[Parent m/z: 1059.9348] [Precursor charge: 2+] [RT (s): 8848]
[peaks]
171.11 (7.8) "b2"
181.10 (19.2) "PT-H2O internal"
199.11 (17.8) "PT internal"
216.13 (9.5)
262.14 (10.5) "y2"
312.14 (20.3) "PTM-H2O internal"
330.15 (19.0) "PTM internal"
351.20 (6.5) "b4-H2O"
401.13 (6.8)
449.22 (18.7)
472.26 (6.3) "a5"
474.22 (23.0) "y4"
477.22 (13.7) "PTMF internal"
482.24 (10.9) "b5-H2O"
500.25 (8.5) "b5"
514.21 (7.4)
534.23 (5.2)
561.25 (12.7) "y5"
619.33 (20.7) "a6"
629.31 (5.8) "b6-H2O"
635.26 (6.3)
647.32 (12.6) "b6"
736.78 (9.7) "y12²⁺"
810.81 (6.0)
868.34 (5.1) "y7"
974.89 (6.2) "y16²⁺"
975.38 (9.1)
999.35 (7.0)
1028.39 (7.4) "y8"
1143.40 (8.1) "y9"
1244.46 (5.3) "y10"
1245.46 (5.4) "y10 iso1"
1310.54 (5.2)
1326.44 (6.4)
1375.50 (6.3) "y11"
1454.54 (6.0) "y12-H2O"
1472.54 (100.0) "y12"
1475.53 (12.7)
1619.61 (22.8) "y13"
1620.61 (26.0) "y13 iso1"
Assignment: GLPTMFPMTDC(+57.02)C(+57.02)FSPDDK
Certainty: almost certain
Modifications: carbamidomethylation on C11 and carbamidomethylation on C12 | Calculated mass: 2117.8567 Da | Explained intensity: 81% | Protein's organism: Homo sapiens | Neutral mass: 2117.855 Da

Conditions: This one is from Homo sapiens. Recorded for this sample: strain: K562; treatment: none (nuclear proteome); extract: nuclear extract, FASP digest; method: label-free, SAX fractionation; fraction: SAX pH 3. Fragmentation was done with HCD.